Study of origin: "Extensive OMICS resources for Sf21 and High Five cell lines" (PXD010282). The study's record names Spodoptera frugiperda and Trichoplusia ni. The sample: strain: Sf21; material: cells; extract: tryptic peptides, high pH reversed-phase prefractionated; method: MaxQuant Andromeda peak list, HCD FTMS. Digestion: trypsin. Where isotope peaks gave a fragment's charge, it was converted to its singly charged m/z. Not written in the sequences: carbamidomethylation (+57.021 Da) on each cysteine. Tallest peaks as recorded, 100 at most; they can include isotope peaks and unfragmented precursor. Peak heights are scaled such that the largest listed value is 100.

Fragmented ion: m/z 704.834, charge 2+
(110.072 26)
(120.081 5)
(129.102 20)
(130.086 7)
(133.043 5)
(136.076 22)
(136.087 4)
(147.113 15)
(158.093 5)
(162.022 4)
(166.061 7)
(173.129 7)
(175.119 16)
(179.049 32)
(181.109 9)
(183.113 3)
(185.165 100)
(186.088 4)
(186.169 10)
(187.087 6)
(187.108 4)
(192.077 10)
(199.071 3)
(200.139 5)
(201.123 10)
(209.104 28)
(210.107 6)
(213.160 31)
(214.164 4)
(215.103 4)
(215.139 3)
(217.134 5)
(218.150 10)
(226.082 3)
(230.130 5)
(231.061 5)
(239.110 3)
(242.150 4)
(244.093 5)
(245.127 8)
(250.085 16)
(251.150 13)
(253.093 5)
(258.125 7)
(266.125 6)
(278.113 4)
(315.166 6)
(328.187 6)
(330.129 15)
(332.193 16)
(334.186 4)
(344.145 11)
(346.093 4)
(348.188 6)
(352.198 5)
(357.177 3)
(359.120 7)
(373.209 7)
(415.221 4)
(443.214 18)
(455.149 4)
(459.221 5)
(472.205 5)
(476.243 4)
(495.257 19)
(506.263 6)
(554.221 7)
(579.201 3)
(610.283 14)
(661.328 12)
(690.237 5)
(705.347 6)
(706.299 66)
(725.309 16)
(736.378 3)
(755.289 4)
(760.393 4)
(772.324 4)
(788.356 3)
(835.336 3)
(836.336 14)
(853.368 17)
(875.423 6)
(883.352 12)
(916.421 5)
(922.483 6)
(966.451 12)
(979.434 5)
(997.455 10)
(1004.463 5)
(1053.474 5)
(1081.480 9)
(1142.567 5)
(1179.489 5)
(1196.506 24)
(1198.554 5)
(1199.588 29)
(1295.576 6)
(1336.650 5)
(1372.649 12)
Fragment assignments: y1-H2O at 129.102; y1-NH3 at 130.086; immonium Y at 136.076; y1 at 147.113; internal NA-CO at 158.093; a2 at 185.165; internal NA at 186.088; a2 isotope at 186.169; internal VD-CO at 187.108; y2-H2O at 200.139; y2-NH3 at 201.123; b2 at 213.160; b2 isotope at 214.164; internal VD at 215.103; y2 at 218.150; internal DD at 231.061; internal IQ at 242.150; internal QD at 244.093; internal YN at 278.113; y3-NH3 at 315.166; b3 at 328.187; internal VDD at 330.129; y3 at 332.193; internal DDI at 344.145; internal DIQ at 357.177; internal QDD at 359.120; a4 at 415.221; b4 at 443.214; internal DDIQ at 472.205; y4 at 495.257; y5 at 610.283; y6 at 725.309; y7-NH3 at 836.336; y7 at 853.368; y8 at 966.451; y9 at 1081.480; y10-NH3 at 1179.489; y10 at 1196.506; y11 at 1295.576
Proposed peptide: IVDDIQDDYNAK, probability 0.99
Chemical formula: C60H93N15O24 | Calculated mass: 1407.6518 Da | Matched intensity: 49% | Order not shown by the fragments: none